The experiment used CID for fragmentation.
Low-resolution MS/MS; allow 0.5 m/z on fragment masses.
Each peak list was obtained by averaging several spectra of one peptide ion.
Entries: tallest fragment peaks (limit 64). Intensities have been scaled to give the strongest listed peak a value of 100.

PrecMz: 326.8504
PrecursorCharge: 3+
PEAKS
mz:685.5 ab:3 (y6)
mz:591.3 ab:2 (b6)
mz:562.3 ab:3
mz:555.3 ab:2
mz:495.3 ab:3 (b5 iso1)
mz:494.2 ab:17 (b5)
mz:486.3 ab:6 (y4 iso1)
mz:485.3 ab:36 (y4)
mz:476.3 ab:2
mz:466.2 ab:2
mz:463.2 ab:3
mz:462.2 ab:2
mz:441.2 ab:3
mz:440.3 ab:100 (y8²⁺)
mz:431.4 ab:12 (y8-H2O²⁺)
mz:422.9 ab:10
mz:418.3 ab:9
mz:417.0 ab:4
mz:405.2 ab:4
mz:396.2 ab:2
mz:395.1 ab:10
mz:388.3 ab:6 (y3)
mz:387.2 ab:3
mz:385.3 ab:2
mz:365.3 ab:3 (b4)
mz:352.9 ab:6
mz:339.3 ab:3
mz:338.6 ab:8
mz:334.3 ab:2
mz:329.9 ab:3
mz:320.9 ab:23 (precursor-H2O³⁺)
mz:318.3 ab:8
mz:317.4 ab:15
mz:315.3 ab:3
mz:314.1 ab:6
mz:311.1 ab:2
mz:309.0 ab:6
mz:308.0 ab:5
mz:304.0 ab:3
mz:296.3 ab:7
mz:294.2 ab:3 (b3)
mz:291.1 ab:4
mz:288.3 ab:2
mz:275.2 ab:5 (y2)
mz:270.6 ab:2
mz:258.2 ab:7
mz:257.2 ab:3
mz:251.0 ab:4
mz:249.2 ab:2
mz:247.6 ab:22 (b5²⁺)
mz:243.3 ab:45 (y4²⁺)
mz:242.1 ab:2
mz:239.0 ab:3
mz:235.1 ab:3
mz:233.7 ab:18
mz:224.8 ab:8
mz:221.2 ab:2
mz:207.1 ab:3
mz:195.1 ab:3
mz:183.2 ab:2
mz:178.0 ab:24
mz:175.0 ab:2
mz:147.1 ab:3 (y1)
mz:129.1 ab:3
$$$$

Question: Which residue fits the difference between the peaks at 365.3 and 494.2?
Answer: Delta = 128.9; match: glutamate (E) (residue mass 129.0).

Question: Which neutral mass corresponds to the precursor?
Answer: 977.529 Da, obtained as 3 × (m/z − 1.00728).

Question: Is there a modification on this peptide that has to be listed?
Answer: No, none to report.

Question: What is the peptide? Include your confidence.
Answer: VGHAEPIQK
Match confidence: 0.99

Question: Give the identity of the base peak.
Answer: The signal at m/z 440.3 is annotated y8²⁺: the last 8 residues (GHAEPIQK), charge 2+.